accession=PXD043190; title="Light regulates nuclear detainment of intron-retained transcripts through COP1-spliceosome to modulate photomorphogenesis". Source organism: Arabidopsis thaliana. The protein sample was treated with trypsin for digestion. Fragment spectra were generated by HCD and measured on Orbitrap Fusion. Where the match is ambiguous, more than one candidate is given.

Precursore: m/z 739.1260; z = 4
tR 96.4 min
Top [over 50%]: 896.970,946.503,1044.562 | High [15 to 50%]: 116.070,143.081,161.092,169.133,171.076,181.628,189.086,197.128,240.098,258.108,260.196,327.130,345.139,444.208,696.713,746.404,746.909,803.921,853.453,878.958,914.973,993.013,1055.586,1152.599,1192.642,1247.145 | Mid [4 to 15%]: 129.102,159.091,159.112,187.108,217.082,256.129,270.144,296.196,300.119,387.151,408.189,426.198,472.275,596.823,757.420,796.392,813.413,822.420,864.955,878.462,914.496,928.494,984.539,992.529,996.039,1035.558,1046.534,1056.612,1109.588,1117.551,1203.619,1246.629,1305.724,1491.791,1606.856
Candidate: STSSVSTSEPVVSVDWLHANLREPDLK (firm, 99%)
PTMs: none | Elemental formula: C128H205N35O45 | Calculated mass: 2952.4829 Da | Mass error: -2.7 ppm | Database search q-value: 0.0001 | Peptide ends: one end was not made by the enzyme | Stretches of unproven order: S1-T2, S3-V5, S6-T7, S8-E9, N20-L21, R22-E23, P24-D25, L26-K27
Peak annotations: 260.196 (y2) | 472.275 (y4) | 757.420 (y6) | 984.539 (y8) | 1055.586 (y9) | 1192.642 (y10) | 596.823 (y10(2+)) | 1305.724 (y11) | 1491.791 (y12) | 746.404 (y12(2+)) | 803.921 (y13(2+)) | 853.453 (y14(2+)) | 896.970 (y15(2+)) | 946.503 (y16(2+)) | 996.039 (y17(2+)) | 1044.562 (y18(2+)) | 696.713 (y18(3+)) | 1152.599 (y20(2+)) | 1246.629 (y22(2+)) | 189.086 (b2) | 129.102 (y1-18) | 1035.558 (y18-18(2+)) | 171.076 (b2-18) | 258.108 (b3-18) | 345.139 (b4-18) | 444.208 (b5-18) | 161.092 (a2) | 159.112 (int SV-28) | 169.133 (int PV-28) | 187.108 (int SV) | 197.128 (int PV) | 217.082 (int SE) | 296.196 (int PVV) | 159.091 (imm. W) | 746.909 (y12(2+) iso1)